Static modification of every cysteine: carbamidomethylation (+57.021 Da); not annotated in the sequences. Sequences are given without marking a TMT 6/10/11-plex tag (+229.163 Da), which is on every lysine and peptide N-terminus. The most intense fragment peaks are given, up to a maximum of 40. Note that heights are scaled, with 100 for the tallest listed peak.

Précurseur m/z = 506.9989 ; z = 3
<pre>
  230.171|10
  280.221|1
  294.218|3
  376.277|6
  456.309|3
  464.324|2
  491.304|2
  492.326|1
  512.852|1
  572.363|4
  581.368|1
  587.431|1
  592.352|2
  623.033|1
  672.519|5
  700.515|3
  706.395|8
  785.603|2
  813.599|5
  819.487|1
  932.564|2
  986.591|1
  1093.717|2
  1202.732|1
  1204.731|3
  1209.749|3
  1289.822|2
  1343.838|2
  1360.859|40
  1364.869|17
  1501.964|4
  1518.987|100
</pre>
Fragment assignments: {"y1": 376.277, "y2": 491.304, "y3": 592.352, "y4": 706.395, "y5": 819.487, "y6": 932.564, "b1": 587.431, "b1(2+)": 294.218, "b2": 700.515, "b3": 813.599, "b4(2+)": 464.324, "b6(2+)": 572.363, "a2": 672.519, "a3": 785.603, "p": 1518.987, "whole tag": 230.171}
Candidates, best first:
1. KLINTDK	99%
Mods: only the fixed ones
Elemental formula: C60[13C]12H126N13[15N]3O18
Calculated monoisotopic mass: 1517.9750 Da
Bond coverage: 6 of 6
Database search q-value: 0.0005
Protein: SEC24 homolog C, COPII coat complex component (Sec24c, G3X972)
Position in protein: 664-670
Species: Mus musculus
Measured neutral mass: 1517.975 Da

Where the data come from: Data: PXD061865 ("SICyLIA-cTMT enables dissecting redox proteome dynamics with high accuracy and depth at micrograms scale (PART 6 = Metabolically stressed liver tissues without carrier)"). The sample is from Mus musculus. Recorded for this sample: strain: C57BL/6J background; material: liver; tmt channels: wild type and ob/ob mouse livers. The peptides result from digestion with trypsin. Mass spectrometer used: Orbitrap Fusion Lumos. Note that fragments of known charge are reported as if singly charged.